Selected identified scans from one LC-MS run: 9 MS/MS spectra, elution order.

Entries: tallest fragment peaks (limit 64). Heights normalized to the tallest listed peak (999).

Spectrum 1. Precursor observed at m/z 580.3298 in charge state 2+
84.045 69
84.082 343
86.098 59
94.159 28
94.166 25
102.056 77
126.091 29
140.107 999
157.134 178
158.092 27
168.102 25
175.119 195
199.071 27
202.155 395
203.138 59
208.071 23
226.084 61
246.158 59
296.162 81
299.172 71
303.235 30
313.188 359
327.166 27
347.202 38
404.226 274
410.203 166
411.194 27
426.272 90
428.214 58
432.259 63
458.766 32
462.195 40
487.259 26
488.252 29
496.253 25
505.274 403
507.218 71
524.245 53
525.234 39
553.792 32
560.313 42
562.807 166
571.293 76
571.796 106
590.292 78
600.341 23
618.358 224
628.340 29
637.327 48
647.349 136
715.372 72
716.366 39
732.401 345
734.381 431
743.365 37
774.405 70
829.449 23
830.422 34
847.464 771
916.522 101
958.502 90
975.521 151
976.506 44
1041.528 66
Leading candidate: K[+56.0262]QLSSQGTVR
Estimated confidence: high
Mods: propionylation on K1
Calculated mass: 1158.6357 Da
Explained intensity: 36%
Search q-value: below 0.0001
Taxon: Homo sapiens
Precursor neutral mass: 1158.645 Da
Order not fixed by the main ion series: G7-V9
Peak identities: 175.119 = y1, 432.259 = y4, 560.313 = y5, 647.349 = y6, 734.381 = y7, 847.464 = y8, 975.521 = y9, 313.188 = b2, 426.272 = b3, 600.341 = b5, 158.092 = y1-NH3, 716.366 = y7-H2O, 829.449 = y8-H2O, 958.502 = y9-NH3, 296.162 = b2-NH3, 157.134 = a1, 84.045 = Imm-Q-NH3, 86.098 = Imm-L/I

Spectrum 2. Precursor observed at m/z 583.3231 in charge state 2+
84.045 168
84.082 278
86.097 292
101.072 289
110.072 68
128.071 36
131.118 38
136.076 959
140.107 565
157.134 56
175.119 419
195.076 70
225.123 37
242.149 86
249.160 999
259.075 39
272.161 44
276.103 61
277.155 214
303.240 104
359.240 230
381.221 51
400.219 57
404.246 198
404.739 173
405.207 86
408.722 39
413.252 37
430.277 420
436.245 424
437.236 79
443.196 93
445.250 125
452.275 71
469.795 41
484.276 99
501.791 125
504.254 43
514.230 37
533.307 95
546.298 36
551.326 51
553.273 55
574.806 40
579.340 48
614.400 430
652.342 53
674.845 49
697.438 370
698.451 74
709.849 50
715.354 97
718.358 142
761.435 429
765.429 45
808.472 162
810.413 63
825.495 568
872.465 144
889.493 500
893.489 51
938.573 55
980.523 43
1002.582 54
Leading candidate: YLQM[+15.9949]K[+56.0262]AK[+56.0262]R
Estimated confidence: high
Mods: oxidation on M4, propionylation on K5 and propionylation on K7
Calculated mass: 1164.6325 Da
Explained intensity: 67%
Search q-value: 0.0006
Taxon: Homo sapiens
Precursor neutral mass: 1164.632 Da
Order not fixed by the main ion series: none
Peak identities: 175.119 = y1, 359.240 = y2, 430.277 = y3, 614.400 = y4, 761.435 = y5, 381.221 = y5²⁺, 889.493 = y6, 445.250 = y6²⁺, 1002.582 = y7, 501.791 = y7²⁺, 277.155 = b2, 413.252 = y3-NH3, 697.438 = y5-CH4SO, 825.495 = y6-CH4SO, 872.465 = y6-NH3, 938.573 = y7-CH4SO, 469.795 = y7-CH4SO²⁺, 718.358 = b5-H2O, 249.160 = a2, 551.326 = prec-CH4SO²⁺, 574.806 = prec-NH3²⁺, 242.149 = internal LQ, 276.103 = internal QM[+15.9949], 84.045 = Imm-Q-NH3, 86.097 = Imm-L/I, 101.072 = Imm-Q, 136.076 = Imm-Y

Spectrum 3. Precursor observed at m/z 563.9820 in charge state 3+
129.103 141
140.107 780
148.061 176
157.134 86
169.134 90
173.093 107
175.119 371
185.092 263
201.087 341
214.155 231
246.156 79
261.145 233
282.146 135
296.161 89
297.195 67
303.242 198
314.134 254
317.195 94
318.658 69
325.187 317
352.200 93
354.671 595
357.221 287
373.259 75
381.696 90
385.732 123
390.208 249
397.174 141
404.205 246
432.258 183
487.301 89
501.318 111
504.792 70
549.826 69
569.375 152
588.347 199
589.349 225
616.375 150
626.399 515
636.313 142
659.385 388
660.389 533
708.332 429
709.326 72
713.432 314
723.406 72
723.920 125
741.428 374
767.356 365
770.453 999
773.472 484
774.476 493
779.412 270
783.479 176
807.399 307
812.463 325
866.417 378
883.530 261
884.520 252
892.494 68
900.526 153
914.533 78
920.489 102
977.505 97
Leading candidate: RHWGGNVLGPK[+56.0262]SVAR
Estimated confidence: high
Mods: propionylation on K11
Calculated mass: 1688.9223 Da
Explained intensity: 32%
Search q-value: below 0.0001
Taxon: Homo sapiens
Precursor neutral mass: 1688.924 Da
Order not fixed by the main ion series: R1-N6, S12-V13
Peak identities: 175.119 = y1, 246.156 = y2, 432.258 = y4, 616.375 = y5, 713.432 = y6, 357.221 = y6²⁺, 770.453 = y7, 385.732 = y7²⁺, 883.530 = y8, 708.332 = b6, 354.671 = b6²⁺, 807.399 = b7, 404.205 = b7²⁺, 920.489 = b8, 977.505 = b9, 779.412 = a7, 892.494 = a8

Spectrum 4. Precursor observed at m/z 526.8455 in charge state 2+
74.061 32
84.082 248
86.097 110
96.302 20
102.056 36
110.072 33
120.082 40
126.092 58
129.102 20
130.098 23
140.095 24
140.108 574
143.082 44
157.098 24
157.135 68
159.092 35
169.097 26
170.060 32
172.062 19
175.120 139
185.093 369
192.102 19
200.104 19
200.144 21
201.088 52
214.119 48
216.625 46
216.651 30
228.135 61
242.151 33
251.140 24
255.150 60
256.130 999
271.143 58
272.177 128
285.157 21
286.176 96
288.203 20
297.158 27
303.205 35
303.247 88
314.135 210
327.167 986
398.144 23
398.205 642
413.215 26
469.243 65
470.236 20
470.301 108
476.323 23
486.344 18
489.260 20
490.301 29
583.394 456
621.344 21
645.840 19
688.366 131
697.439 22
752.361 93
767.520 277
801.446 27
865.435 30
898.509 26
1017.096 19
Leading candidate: TK[+56.0262]K[+56.0262]PVVIR
Estimated confidence: high
Mods: propionylation on K2 and propionylation on K3
Calculated mass: 1051.6754 Da
Explained intensity: 18%
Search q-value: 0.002
Taxon: Homo sapiens
Precursor neutral mass: 1051.676 Da
Order not fixed by the main ion series: none
Peak identities: 175.120 = y1, 288.203 = y2, 486.344 = y4, 583.394 = y5, 767.520 = y6, 476.323 = y7²⁺, 286.176 = b2, 470.301 = b3, 74.061 = a1, 86.097 = Imm-L/I

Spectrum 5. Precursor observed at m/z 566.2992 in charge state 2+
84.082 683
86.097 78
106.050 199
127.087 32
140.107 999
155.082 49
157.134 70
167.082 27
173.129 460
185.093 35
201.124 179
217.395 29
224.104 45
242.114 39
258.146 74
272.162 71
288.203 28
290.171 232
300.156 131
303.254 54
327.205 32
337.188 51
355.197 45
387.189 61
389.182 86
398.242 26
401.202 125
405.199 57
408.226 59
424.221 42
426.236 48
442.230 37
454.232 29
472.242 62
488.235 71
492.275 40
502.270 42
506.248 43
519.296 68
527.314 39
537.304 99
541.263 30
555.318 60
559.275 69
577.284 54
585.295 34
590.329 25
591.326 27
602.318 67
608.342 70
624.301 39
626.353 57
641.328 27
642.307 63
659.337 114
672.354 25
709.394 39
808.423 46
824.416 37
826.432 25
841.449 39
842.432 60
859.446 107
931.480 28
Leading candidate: SLGPSLATDK[+56.0262]S
Estimated confidence: high
Mods: propionylation on K10
Calculated mass: 1130.5819 Da
Explained intensity: 45%
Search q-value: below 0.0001
Taxon: Homo sapiens
Precursor neutral mass: 1130.584 Da
Order not fixed by the main ion series: S1-L2
Peak identities: 106.050 = y1, 290.171 = y2, 405.199 = y3, 506.248 = y4, 577.284 = y5, 931.480 = y9, 201.124 = b2, 258.146 = b3, 355.197 = b4, 442.230 = b5, 555.318 = b6, 626.353 = b7, 842.432 = b9, 272.162 = y2-H2O, 387.189 = y3-H2O, 488.235 = y4-H2O, 559.275 = y5-H2O, 672.354 = y6-H2O, 337.188 = b4-H2O, 424.221 = b5-H2O, 537.304 = b6-H2O, 608.342 = b7-H2O, 709.394 = b8-H2O, 824.416 = b9-H2O, 173.129 = a2, 327.205 = a4, 224.104 = internal GPS-H2O, 242.114 = internal GPS, 401.202 = internal TDK[+56.0262], 472.242 = internal ATDK[+56.0262], 86.097 = Imm-L/I

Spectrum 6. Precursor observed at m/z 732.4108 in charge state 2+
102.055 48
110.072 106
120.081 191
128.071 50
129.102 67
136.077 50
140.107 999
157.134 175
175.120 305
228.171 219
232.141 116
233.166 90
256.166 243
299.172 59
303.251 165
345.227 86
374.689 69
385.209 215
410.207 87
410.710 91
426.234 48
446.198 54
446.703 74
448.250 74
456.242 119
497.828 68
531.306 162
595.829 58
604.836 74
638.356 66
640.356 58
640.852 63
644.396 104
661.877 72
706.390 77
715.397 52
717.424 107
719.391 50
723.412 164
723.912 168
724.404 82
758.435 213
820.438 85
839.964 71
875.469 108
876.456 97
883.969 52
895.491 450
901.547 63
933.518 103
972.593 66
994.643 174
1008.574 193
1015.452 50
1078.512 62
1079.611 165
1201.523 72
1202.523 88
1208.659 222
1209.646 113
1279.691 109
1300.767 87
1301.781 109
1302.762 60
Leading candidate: K[+56.0262]AEALHNIWLGR
Estimated confidence: high
Alternative assignments: [+56.0262]-KAEALHNIWLGR (very low)
Positional isomers that this scan does not fully resolve.
Mods: propionylation on K1
Calculated mass: 1462.8045 Da
Explained intensity: 51%
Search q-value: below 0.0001
Taxon: Homo sapiens
Precursor neutral mass: 1462.807 Da
Order not fixed by the main ion series: none
Peak identities, taking the likeliest candidate: 175.120 = y1, 232.141 = y2, 345.227 = y3, 531.306 = y4, 644.396 = y5, 758.435 = y6, 895.491 = y7, 448.250 = y7²⁺, 1008.574 = y8, 1079.611 = y9, 1208.659 = y10, 604.836 = y10²⁺, 1279.691 = y11, 640.356 = y11²⁺, 256.166 = b2, 385.209 = b3, 456.242 = b4, 706.390 = b6, 820.438 = b7, 933.518 = b8, 595.829 = y10-H2O²⁺, 157.134 = a1, 228.171 = a2, 723.412 = prec-H2O²⁺, 102.055 = Imm-E, 110.072 = Imm-H, 723.912 = prec-H2O²⁺ M+1

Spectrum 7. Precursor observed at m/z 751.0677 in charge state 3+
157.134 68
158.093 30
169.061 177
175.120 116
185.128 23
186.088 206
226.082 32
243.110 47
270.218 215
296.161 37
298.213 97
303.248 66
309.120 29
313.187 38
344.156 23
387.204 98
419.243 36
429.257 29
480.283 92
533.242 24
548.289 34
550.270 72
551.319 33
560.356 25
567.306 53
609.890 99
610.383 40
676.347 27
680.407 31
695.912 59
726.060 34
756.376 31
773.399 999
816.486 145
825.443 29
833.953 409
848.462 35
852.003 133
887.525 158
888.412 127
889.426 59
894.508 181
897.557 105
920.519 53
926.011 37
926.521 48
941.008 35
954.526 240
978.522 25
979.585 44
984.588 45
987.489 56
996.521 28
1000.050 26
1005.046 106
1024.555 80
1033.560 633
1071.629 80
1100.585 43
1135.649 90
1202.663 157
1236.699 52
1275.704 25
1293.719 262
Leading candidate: GQGTGK[+56.0262]PREK[+56.0262]LVDPQEMLR
Estimated confidence: high
Mods: propionylation on K6 and propionylation on K10
Calculated mass: 2250.1791 Da
Explained intensity: 60%
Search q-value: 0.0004
Taxon: Homo sapiens
Precursor neutral mass: 2250.181 Da
Order not fixed by the main ion series: G1-Q2, P7-K10, V12-D13, M17-L18
Peak identities: 175.120 = y1, 419.243 = y3, 548.289 = y4, 676.347 = y5, 773.399 = y6, 387.204 = y6²⁺, 987.489 = y8, 1100.585 = y9, 833.953 = y13²⁺, 926.011 = y14²⁺, 954.526 = y15²⁺, 1005.046 = y16²⁺, 1033.560 = y17²⁺, 186.088 = b2, 243.110 = b3, 344.156 = b4, 756.376 = y6-NH3, 825.443 = y13-NH3²⁺, 996.521 = y16-NH3²⁺, 1024.555 = y17-H2O²⁺, 169.061 = b2-NH3, 226.082 = b3-NH3, 567.306 = b10-H2O²⁺, 158.093 = a2, 270.218 = internal K[+56.0262]L-CO, 298.213 = internal K[+56.0262]L, 680.407 = internal PREK[+56.0262]L, 926.521 = y14²⁺ M+1

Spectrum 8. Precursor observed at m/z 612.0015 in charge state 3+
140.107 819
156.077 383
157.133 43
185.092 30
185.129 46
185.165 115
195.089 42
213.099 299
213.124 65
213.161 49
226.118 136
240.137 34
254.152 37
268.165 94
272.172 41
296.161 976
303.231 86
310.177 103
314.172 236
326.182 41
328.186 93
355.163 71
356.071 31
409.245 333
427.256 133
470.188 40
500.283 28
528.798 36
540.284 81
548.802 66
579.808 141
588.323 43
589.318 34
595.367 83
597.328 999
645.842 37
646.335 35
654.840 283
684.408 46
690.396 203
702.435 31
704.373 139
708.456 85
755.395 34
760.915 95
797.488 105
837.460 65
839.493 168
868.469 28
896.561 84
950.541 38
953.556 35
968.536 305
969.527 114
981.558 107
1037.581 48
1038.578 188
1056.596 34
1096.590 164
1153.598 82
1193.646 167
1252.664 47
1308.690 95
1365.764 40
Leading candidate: EK[+56.0262]LVDPQEMLRLLGH
Estimated confidence: high
Mods: propionylation on K2
Calculated mass: 1832.9819 Da
Explained intensity: 66%
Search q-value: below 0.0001
Taxon: Homo sapiens
Precursor neutral mass: 1832.983 Da
Order not fixed by the main ion series: E1-K2, R11-L12
Peak identities: 156.077 = y1, 213.099 = y2, 326.182 = y3, 595.367 = y5, 708.456 = y6, 839.493 = y7, 968.536 = y8, 1096.590 = y9, 548.802 = y9²⁺, 1193.646 = y10, 597.328 = y10²⁺, 1308.690 = y11, 654.840 = y11²⁺, 704.373 = y12²⁺, 760.915 = y13²⁺, 314.172 = b2, 427.256 = b3, 195.089 = y2-H2O, 540.284 = y9-NH3²⁺, 588.323 = y10-H2O²⁺, 645.842 = y11-H2O²⁺, 646.335 = y11-NH3²⁺, 296.161 = b2-H2O, 409.245 = b3-H2O, 185.165 = internal LV-CO, 213.161 = internal LV, 226.118 = internal PQ, 328.186 = internal LVD, 355.163 = internal PQE, 470.188 = internal DPQE

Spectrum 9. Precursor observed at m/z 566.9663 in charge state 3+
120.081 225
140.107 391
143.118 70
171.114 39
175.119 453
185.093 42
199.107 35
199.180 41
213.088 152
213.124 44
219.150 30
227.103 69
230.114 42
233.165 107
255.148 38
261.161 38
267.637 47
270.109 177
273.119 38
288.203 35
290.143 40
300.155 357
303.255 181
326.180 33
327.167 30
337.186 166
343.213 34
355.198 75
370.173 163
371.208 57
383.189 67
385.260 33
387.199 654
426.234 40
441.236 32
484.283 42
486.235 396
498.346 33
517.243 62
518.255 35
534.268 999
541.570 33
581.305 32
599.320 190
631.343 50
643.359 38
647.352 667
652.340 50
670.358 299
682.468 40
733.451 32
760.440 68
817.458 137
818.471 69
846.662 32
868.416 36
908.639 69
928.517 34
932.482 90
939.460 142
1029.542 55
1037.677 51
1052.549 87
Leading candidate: DK[+56.0262]WLAPDGLIFPDR
Estimated confidence: high
Mods: propionylation on K2
Calculated mass: 1697.8777 Da
Explained intensity: 76%
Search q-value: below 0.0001
Taxon: Homo sapiens
Precursor neutral mass: 1697.877 Da
Order not fixed by the main ion series: D1-K2
Peak identities: 175.119 = y1, 290.143 = y2, 387.199 = y3, 534.268 = y4, 267.637 = y4²⁺, 647.352 = y5, 760.440 = y6, 817.458 = y7, 932.482 = y8, 1029.542 = y9, 300.155 = b2, 486.235 = b3, 599.320 = b4, 670.358 = b5, 939.460 = b8, 1052.549 = b9, 273.119 = y2-NH3, 370.173 = y3-NH3, 517.243 = y4-NH3, 581.305 = b4-H2O, 652.340 = b5-H2O, 327.167 = b5-NH3²⁺, 143.118 = internal GL-CO, 171.114 = internal GL, 185.093 = internal PD-CO, 213.088 = internal PD, 233.165 = internal IF-CO, 261.161 = internal IF, 270.109 = internal PDG, 343.213 = internal K[+56.0262]W-CO, 371.208 = internal K[+56.0262]W, 120.081 = Imm-F

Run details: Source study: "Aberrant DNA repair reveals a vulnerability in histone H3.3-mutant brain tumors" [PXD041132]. organism=Homo sapiens. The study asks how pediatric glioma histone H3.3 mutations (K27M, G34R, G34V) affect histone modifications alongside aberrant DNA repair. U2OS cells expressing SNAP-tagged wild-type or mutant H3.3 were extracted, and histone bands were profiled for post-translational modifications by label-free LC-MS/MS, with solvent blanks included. Total extracts run on SDS-PAGE; histone and SNAP-H3.3 bands excised, propionylated, trypsin digested, C8 StageTip cleaned; C18 nanoLC 50-min gradient, Q Exactive HF DDA top10. Enzyme used for proteolysis: trypsin. Spectra from Q Exactive HF, fragmentation method HCD.